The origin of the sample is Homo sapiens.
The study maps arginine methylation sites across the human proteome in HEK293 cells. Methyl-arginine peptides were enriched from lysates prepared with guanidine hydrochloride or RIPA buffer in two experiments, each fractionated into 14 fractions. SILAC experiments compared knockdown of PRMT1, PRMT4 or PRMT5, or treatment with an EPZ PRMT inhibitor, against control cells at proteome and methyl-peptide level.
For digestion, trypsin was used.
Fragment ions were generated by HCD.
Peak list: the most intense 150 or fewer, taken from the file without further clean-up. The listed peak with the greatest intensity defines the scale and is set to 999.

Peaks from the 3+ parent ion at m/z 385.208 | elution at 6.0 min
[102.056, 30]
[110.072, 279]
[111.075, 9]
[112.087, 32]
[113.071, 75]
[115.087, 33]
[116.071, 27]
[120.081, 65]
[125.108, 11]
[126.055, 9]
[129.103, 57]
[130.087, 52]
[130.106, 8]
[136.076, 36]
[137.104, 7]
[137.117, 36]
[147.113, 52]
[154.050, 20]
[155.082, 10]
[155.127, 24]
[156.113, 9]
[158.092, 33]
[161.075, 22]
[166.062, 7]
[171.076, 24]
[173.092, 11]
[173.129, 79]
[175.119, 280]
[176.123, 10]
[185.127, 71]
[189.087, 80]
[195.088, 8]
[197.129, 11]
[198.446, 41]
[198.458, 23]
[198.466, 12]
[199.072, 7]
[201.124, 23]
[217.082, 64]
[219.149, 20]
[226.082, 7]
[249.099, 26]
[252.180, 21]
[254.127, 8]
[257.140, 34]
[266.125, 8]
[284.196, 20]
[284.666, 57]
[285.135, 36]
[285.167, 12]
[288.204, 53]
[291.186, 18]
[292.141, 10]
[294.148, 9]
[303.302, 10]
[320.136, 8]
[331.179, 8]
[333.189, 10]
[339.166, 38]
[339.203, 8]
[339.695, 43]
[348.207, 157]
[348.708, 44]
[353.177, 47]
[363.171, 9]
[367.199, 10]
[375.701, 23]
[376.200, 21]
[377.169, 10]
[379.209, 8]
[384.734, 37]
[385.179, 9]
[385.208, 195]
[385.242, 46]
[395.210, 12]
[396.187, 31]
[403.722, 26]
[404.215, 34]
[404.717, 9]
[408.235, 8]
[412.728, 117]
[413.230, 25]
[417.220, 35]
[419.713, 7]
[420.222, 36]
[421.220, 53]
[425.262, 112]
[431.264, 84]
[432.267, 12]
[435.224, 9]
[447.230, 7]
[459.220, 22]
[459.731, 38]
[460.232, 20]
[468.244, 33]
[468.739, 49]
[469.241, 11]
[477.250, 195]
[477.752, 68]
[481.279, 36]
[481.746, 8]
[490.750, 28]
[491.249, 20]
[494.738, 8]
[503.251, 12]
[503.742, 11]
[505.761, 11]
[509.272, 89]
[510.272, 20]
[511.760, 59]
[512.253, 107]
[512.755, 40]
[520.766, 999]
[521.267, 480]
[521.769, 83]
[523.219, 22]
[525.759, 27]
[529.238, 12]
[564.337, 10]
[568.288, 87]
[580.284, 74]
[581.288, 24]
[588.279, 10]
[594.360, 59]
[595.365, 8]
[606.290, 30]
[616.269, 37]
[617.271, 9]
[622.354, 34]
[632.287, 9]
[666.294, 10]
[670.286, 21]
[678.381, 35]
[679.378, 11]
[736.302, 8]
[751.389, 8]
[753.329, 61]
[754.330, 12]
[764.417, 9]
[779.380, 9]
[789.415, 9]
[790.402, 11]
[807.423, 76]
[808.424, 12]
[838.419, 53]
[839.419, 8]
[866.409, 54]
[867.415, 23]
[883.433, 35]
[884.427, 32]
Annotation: 102.056 [Imm-E], 110.072 [Imm-H], 111.075 [Imm-H 13C], 112.087 [Imm-R-NH3], 158.092 [y1-NH3], 173.129 [a2], 175.119 [y1], 176.123 [y1 13C], 189.087 [internal-SE-CO], 199.072 [internal-SE-H2O], 201.124 [b2], 217.082 [internal-SE], 288.204 [y2], 291.186 [y4 2+], 339.695 [y5-NH3 2+], 348.207 [y5 2+], 348.708 [y5 2+ 13C], 379.209 [p-H2O 3+], 385.208 [p 3+], 403.722 [y6-H2O 2+], 404.215 [y6-NH3 2+], 404.717 [y6-NH3 2+ 13C], 408.235 [y3-NH3], 412.728 [y6 2+], 413.230 [y6 2+ 13C], 425.262 [y3], 468.244 [y7-H2O 2+], 468.739 [y7-NH3 2+], 469.241 [y7-NH3 2+ 13C], 477.250 [y7 2+], 477.752 [y7 2+ 13C], 511.760 [y8-H2O 2+], 512.253 [y8-NH3 2+], 512.755 [y8-NH3 2+ 13C], 520.766 [y8 2+], 521.267 [y8 2+ 13C], 521.769 [y8 2+ 13C2], 529.238 [internal-EENR], 564.337 [y4-NH3], 678.381 [y5-NH3], 807.423 [y6-NH3], 808.424 [y6-NH3 13C], 838.419 [a7], 839.419 [a7 13C], 866.409 [b7], 867.415 [b7 13C]
Putative peptide: LSEENRHLR
Chance of being right: 0.99
Competing matches: n/a
Formula: C47H80N18O16
Calculated mass: 1152.6000 Da
Share of listed intensity explained: 62%
Species: Homo sapiens
Neutral mass: 1152.602 Da